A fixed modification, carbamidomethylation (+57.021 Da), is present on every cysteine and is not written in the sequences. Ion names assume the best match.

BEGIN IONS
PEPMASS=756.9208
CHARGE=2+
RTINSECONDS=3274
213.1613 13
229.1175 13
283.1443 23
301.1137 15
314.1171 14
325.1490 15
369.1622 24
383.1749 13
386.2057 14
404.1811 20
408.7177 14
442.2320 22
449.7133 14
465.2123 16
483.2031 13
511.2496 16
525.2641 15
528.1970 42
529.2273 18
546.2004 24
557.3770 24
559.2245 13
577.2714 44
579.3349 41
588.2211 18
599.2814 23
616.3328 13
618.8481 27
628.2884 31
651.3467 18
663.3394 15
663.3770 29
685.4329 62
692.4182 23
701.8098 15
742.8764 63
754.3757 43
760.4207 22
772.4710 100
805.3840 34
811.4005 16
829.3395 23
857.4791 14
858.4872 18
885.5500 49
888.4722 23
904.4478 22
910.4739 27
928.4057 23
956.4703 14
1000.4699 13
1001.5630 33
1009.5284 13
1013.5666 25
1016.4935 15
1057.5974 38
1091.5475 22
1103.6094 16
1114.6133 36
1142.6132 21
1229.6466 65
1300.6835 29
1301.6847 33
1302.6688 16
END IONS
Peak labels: y5 (557.3770), y7 +GA (685.4329), y8 +S (772.4710), y9 +L (885.5500), y11 +GD (1057.5974), y12 +G (1114.6133), y13 +D (1229.6466), y14 +A (1300.6835), b2 +VL (213.1613), b7 (628.2884), b11 (956.4703), internal ADGG (301.1137), y14 iso1 (1301.6847)
Call: VLADGGDLSGAVGILR
Conf.: 99%
Elemental formula: C65H113N19O22
Error: -2.5 ppm
Share of listed intensity explained: 31%
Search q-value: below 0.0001
Order taken from the database: V1-L2, G6-D7, G10-A11, V12-R16

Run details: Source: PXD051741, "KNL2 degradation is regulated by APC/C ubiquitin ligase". The biological source of the sample is Arabidopsis thaliana. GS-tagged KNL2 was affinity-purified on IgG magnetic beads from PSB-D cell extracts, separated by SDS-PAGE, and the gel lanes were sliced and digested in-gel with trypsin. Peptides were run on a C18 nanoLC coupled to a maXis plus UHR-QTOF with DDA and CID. Conditions of this sample: extract: IgG bead affinity purification, in-gel tryptic digest. For digestion, trypsin was used. Acquisition instrument: maXis.